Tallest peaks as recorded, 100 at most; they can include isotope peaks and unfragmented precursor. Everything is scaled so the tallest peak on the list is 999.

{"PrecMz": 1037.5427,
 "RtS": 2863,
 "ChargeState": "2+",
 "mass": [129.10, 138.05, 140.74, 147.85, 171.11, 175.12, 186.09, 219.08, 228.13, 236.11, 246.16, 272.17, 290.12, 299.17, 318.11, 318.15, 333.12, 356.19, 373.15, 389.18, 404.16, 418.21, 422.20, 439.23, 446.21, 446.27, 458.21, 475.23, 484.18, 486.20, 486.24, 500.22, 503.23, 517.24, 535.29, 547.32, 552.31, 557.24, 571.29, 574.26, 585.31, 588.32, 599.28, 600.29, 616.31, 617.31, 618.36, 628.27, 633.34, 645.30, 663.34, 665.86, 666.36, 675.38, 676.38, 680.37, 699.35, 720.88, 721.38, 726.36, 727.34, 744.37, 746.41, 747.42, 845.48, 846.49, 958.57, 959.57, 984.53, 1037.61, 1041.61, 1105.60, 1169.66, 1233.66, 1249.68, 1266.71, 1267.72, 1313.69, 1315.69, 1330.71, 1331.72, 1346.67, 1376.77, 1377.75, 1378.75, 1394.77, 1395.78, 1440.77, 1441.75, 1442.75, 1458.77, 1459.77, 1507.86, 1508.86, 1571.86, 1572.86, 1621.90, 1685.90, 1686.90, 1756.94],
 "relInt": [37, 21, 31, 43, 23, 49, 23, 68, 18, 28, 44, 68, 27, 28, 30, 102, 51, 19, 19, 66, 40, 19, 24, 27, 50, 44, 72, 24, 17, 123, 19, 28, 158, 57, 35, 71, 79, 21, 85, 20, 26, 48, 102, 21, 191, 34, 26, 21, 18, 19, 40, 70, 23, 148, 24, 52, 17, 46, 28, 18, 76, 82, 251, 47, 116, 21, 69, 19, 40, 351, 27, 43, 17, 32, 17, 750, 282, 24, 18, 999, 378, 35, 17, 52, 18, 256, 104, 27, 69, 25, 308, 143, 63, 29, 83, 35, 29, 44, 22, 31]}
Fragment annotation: 171.11 [b(2)] | 175.12 [y(1)] | 186.09 [internal AN] | 219.08 [internal AM[+15.9949]] | 228.13 [internal NI] | 246.16 [y(2)] | 290.12 [internal AM[+15.9949]A] | 299.17 [internal ANI] | 318.15 [b(3)] | 333.12 [internal M[+15.9949]AN] | 356.19 [internal NIQ] | 373.15 [internal PQM[+15.9949]] | 389.18 [b(4)] | 404.16 [internal AM[+15.9949]AN] | 439.23 [b(5)-CH4SO] | 446.21 [internal M[+15.9949]ANI] | 446.27 [y(4)] | 475.23 [a(5)] | 486.20 [b(5)-NH3] | 486.24 [internal PQM[+15.9949]L] | 503.23 [b(5)] | 547.32 [y(5)] | 552.31 [b(6)-CH4SO] | 585.31 [internal PQM[+15.9949]LV] | 588.32 [a(6)] | 599.28 [b(6)-NH3] | 600.29 [b(6)-NH3 M+1] | 616.31 [b(6)] | 617.31 [b(6) M+1] | 618.36 [y(6)] | 665.86 [y(13) 2+] | 666.36 [y(13) 2+ M+1] | 675.38 [y(7)] | 676.38 [y(7) M+1] | 680.37 [b(7)-CH4SO] | 720.88 [y(14)-H2O 2+] | 721.38 [y(14)-H2O 2+ M+1] | 726.36 [b(7)-H2O] | 727.34 [b(7)-NH3] | 744.37 [b(7)] | 746.41 [y(8)] | 747.42 [y(8) M+1] | 845.48 [y(9)] | 846.49 [y(9) M+1] | 958.57 [y(10)] | 959.57 [y(10) M+1] | 1041.61 [y(11)-CH4SO] | 1105.60 [y(11)] | 1169.66 [y(12)-CH4SO] | 1233.66 [y(12)] | 1266.71 [y(13)-CH4SO] | 1267.72 [y(13)-CH4SO M+1] | 1313.69 [y(13)-NH3] | 1330.71 [y(13)] | 1331.72 [y(13) M+1] | 1394.77 [y(14)-CH4SO] | 1395.78 [y(14)-CH4SO M+1] | 1440.77 [y(14)-H2O] | 1441.75 [y(14)-NH3] | 1442.75 [y(14)-NH3 M+1] | 1458.77 [y(14)] | 1459.77 [y(14) M+1] | 1507.86 [y(15)-CH4SO] | 1508.86 [y(15)-CH4SO M+1] | 1571.86 [y(15)] | 1572.86 [y(15) M+1] | 1621.90 [y(16)-CH4SO] | 1685.90 [y(16)] | 1686.90 [y(16) M+1] | 1756.94 [y(17)]
Match: VAM[+15.9949]ANIQPQM[+15.9949]LVAGATSIAR
Match confidence: 99%
Other possibilities: none found
Calculated mass: 2073.0711 Da | Error: -0.1 ppm | Backbone bonds with an ion: 17 of 19 | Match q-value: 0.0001 | Protein: Vinculin (VCL, P18206) | Protein's organism: Homo sapiens | Measured neutral mass: 2073.071 Da

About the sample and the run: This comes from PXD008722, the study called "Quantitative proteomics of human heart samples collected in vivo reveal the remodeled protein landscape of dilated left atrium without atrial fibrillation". Organism(s): Homo sapiens. The peptides come from proteins digested with trypsin. Measured on Q Exactive (HCD).